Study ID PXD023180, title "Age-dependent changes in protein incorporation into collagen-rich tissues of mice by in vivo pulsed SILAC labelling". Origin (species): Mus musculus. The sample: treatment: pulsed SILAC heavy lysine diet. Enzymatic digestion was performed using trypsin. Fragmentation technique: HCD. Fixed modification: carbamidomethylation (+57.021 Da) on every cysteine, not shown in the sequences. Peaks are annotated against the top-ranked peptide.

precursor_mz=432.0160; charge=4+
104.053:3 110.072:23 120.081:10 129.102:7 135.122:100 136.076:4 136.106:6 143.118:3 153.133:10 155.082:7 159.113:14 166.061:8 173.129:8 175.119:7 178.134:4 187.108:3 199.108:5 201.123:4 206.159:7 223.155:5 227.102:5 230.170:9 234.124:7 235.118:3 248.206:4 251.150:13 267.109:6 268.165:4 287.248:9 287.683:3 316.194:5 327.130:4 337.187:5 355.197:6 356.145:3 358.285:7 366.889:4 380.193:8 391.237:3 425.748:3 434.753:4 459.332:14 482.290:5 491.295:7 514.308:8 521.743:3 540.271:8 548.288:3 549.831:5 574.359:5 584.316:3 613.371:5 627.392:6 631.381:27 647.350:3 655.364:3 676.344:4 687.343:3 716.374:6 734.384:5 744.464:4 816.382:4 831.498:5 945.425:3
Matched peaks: 153.133 = y1 +K[Label:13C(6)], 287.248 = y2 +K[Label:13C(6)], 358.285 = y3 +A, 459.332 = y4 +T, 230.170 = y4^2, 574.359 = y5 +D, 287.683 = y5^2, 631.381 = y6 +G, 316.194 = y6^2, 744.464 = y7 +I, 831.498 = y8 +S, 549.831 = y11^2 +PGL, 366.889 = y11^3, 248.206 = b2 +IK[Label:13C(6)], 627.392 = b5 +IEH, 391.237 = b7^2 +PG, 491.295 = b9^2 +LS, 135.122 = y1-H2O, 136.106 = y1-NH3, 613.371 = y6-H2O, 482.290 = b9-H2O^2, 268.165 = int PGL, 355.197 = int PGLS, 380.193 = int IEH, 514.308 = int K[Label:13C(6)]IEH, 110.072 = imm(H)
Candidate peptides: {"IK[Label:13C(6)]IEHPGLSIGDTAK[Label:13C(6)]K[Label:13C(6)]": "99%"}
Molecular formula: C58[13C]18H131N21O23; Bond coverage: 11 of 15; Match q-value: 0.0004; Protein: High mobility group protein B2 (Hmgb2, P30681); Location: 113-128; Observed mass: 1724.035 Da